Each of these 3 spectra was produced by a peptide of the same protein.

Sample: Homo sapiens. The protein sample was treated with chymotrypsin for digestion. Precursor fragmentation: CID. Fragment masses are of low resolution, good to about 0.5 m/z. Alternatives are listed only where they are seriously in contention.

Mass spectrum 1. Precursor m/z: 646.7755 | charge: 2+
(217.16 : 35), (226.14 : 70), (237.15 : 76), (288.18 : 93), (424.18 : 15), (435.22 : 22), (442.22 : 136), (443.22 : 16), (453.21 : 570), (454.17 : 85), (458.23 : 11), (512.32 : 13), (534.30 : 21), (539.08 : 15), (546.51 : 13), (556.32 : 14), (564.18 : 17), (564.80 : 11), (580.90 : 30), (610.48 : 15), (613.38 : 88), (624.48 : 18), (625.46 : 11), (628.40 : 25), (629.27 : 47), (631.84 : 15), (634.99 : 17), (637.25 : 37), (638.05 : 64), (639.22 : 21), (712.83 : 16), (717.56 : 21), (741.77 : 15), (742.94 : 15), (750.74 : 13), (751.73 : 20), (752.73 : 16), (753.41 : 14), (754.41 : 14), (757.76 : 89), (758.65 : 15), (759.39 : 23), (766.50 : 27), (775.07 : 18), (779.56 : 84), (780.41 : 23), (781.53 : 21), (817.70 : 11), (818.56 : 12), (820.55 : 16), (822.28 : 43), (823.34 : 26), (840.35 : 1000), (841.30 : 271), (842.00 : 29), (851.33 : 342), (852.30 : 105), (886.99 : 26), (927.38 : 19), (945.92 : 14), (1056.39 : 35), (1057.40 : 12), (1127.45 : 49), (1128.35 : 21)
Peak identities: 237.15 y2; 453.21 y4; 851.33 y7; 217.16 b2; 442.22 b4; 840.35 b7; 1056.39 b9; 1127.45 b10; 435.22 y4-H2O; 637.25 b6-NH3; 822.28 b7-H2O; 443.22 b4 isotope; 454.17 y4 isotope; 841.30 b7 isotope; 852.30 y7 isotope; 1057.40 b9 isotope; 1128.35 b10 isotope
Best match: SEPQPDWSEAF
Estimated confidence: firm, 99%
Other contenders: none

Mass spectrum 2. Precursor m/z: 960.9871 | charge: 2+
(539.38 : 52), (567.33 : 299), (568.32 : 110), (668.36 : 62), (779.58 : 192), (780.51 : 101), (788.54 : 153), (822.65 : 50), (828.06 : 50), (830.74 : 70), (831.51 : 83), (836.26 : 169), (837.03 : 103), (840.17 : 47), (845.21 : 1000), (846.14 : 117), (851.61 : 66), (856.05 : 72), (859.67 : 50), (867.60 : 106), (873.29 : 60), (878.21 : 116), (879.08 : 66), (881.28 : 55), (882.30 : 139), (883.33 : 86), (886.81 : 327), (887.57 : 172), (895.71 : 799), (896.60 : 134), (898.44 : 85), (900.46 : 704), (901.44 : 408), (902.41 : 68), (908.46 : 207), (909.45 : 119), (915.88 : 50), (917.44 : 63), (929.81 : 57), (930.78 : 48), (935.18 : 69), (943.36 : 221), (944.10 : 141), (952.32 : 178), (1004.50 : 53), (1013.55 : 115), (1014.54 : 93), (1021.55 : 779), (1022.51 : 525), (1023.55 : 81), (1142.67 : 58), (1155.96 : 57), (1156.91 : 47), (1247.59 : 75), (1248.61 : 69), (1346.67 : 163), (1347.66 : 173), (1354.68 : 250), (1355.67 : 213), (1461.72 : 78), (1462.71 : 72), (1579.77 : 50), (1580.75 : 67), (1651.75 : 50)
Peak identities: 900.46 y8; 1013.55 y9; 1142.67 y10; 1354.68 y12; 1579.77 y14; 567.33 b5; 908.46 b8; 1021.55 b9; 1247.59 b11; 1346.67 b12; 1461.72 b13; 788.54 b14 2+; 845.21 b15 2+; 895.71 b16 2+; 1004.50 b9-NH3; 539.38 a5; 779.58 b7 or b14-H2O 2+; 952.32 precursor-H2O 2+; 568.32 b5 isotope; 901.44 y8 isotope; 909.45 b8 isotope; 1014.54 y9 isotope; 1022.51 b9 isotope; 1248.61 b11 isotope; 1355.67 y12 isotope; 1462.71 b13 isotope
Best match: NRAPQPDELPEVDNLTL
Estimated confidence: firm, 99%
Other contenders: none

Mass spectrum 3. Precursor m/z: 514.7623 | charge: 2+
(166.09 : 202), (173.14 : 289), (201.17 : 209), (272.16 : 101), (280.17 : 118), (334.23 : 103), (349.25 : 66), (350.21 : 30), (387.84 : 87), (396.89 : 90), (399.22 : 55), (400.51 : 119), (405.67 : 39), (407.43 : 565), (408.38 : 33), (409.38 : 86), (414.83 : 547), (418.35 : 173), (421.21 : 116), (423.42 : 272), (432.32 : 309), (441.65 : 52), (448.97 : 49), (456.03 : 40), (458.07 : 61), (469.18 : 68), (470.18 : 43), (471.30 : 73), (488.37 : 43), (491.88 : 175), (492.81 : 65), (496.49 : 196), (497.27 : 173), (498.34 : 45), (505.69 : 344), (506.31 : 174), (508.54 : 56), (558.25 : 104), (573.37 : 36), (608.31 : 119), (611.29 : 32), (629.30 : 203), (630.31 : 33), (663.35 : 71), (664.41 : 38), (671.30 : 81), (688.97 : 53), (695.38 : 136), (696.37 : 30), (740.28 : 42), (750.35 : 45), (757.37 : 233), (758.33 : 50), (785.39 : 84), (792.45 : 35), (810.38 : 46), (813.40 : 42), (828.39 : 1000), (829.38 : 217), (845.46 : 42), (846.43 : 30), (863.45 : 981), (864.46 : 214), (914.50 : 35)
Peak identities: 166.09 y1; 334.23 y3; 421.21 y4; 558.25 y5; 629.30 y6; 757.37 y7; 828.39 y8; 414.83 y8 2+; 201.17 b2; 272.16 b3; 471.30 b5; 608.31 b6; 695.38 b7; 792.45 b8; 396.89 b8 2+; 863.45 b9; 432.32 b9 2+; 611.29 y6-H2O; 740.28 y7-NH3; 810.38 y8-H2O; 845.46 b9-H2O; 173.14 a2; 505.69 precursor-H2O 2+; 630.31 y6 isotope; 696.37 b7 isotope; 758.33 y7 isotope; 829.38 y8 isotope; 864.46 b9 isotope
Best match: SIAQAHSPAF
Estimated confidence: firm, 99%
Other contenders: none

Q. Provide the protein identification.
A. Monocyte differentiation antigen CD14 (CD14, P08571).

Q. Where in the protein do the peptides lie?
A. SEPQPDWSEAF (39-49), SIAQAHSPAF (176-185), NRAPQPDELPEVDNLTL (310-326).

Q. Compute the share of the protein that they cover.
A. The coverage comes to 38 of 375 residues, or 10%.